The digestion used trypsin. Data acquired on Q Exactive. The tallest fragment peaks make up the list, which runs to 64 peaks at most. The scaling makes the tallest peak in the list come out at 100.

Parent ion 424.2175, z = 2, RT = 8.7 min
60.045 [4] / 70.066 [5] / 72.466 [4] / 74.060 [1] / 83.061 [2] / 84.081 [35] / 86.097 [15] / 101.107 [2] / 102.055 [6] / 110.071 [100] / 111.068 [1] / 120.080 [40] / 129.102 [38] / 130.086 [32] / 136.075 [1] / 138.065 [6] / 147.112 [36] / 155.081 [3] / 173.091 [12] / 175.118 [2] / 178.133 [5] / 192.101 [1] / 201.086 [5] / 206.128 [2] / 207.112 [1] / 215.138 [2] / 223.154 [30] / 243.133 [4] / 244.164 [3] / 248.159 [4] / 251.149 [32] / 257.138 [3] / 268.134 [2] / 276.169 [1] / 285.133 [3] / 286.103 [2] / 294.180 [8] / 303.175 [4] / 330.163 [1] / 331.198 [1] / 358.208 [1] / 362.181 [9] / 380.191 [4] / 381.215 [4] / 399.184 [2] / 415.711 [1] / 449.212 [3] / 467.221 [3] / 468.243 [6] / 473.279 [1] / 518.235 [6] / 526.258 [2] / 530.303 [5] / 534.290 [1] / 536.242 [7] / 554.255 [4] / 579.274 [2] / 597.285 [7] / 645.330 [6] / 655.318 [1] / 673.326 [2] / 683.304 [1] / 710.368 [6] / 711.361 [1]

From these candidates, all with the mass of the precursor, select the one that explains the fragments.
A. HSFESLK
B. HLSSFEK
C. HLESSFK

C, that is, HLESSFK. Matched b and y ions: 2 for A, 4 for B and 10 for C.

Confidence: almost certain, 99%
Marked peaks: 110.071 [imm(H)] | 120.080 [imm(F)] | 129.102 [y1-H2O+] | 147.112 [y1+] | 84.081 [imm(K-NH3)] | 130.086 [y1-NH3+] | 251.149 [b2+] | 223.154 [a2+] | 86.097 [imm(L/I)] | 362.181 [b3-H2O+] | 294.180 [y2+] | 597.285 [y5+] | 536.242 [b5-H2O+] | 102.055 [imm(E)] | 710.368 [y6+] | 468.243 [y4+] | 554.255 [b5+] | 380.191 [b3+] | 381.215 [y3+] | 243.133 [internal-LE] | 60.045 [imm(S)] | 449.212 [b4-H2O+] | 467.221 [b4+] | 579.274 [y5-H2O+] | 101.107 [imm(K)] | 215.138 [internal-LE-CO] | 526.258 [a5+] | 276.169 [y2-H2O+] | 330.163 [internal-LES]
Likely also present: AEDGGIGAR (2+), giving 175.118 [y1+] | 201.086 [b2+] | 303.175 [y3+] | 473.279 [y5+] | 530.303 [y6+] | 645.330 [y7+]